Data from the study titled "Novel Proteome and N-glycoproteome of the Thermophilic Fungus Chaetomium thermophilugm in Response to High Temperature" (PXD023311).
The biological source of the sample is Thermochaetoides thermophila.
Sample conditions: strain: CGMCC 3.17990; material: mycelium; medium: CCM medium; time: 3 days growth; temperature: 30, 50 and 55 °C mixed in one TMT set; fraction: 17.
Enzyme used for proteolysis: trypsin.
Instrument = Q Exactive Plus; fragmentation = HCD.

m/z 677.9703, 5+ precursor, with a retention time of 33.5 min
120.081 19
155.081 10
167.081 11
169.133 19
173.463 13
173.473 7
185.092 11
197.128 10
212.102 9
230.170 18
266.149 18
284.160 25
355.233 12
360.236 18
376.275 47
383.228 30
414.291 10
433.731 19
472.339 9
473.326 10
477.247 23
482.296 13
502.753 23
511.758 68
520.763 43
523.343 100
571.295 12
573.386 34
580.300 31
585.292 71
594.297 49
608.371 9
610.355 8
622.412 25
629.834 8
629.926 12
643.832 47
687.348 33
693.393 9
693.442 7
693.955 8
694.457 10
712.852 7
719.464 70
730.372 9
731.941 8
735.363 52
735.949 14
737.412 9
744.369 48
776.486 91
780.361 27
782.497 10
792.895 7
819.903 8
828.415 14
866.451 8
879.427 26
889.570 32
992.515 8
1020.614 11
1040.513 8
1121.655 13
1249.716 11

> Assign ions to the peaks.
y2+ 523.343, y5+ 776.486, b8-H2O++ 585.292, y4+ 719.464, b7-H2O++ 511.758, b11-H2O++ 735.363, b8++ 594.297, b11++ 744.369, b9++ 643.832, y1+ 376.275, b7++ 520.763, b10++ 687.348, y6+ 889.570, int PSVV 383.228, int PSV 284.160, y3+ 622.412, b6++ 477.247, int PV-CO 169.133, Imm-F 120.081, b5++ 433.731, intact tag 230.170, int PAP 266.149, y4++ 360.236, b13++ 828.415, y8+ 1121.655, int PSVVV 482.296, y7+ 1020.614, y9+ 1249.716, int PS 185.092, int PS-H2O 167.081, int PV 197.128, int GP 155.081, b4+ 737.412, b3+ 608.371, int NP 212.102, b13-NH3++ 819.903, b7+ 1040.513, int PSVVVQ 610.355, b5+ 866.451, b12++ 792.895

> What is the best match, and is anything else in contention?
[+229.1629]-QLHEESSFVSNPAPSVVVQTMLGPVFK[+229.1629] [secure, 98%]

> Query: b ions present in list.
b3, b4, b5, b6, b7, b8, b9, b10, b11, b12 and b13.